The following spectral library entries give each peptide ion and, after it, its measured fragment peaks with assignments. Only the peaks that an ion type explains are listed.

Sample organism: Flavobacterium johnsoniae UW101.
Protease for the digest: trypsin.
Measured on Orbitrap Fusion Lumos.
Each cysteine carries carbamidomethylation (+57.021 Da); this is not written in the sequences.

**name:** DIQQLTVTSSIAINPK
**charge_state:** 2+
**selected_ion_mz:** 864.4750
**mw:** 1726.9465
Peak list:
147.112|14 <y1>
185.127|5 <int IA>
201.122|94 <a2>
214.154|6 <int IQ-CO>
226.153|12 <y2-H2O>
229.117|40 <b2>
242.149|16 <int IQ>
244.164|76 <y2>
257.123|69 <int QQ>
299.171|6 <int AIN>
325.186|17 <int INP>
339.165|6 <b3-H2O>
341.181|38 <y3-NH3>
343.196|4 <int QLT>
357.175|54 <b3>
358.207|100 <y3>
359.189|5 <int SSIA>
370.207|15 <int IQQ>
454.261|8 <y4-NH3>
467.222|10 <b4-H2O>
468.207|7 <b4-NH3>
471.290|24 <y4>
485.233|41 <b4>
525.304|6 <y5-NH3>
542.327|28 <y5>
580.302|6 <b5-H2O>
581.293|6 <b5-NH3>
598.317|20 <b5>
655.411|15 <y6>
681.352|14 <b6-H2O>
682.342|5 <b6-NH3>
699.363|10 <b6>
741.417|8 <y14-H2O²⁺>
742.441|18 <y7>
780.420|14 <b7-H2O>
829.473|30 <y8>
930.520|84 <y9>
1029.587|43 <y10>
1112.628|8 <y11-H2O>
1113.604|4 <y11-NH3>
1130.634|83 <y11>
1243.717|39 <y12>
1354.742|6 <y13-NH3>
1371.772|9 <y13>
Estimated probability: 0.99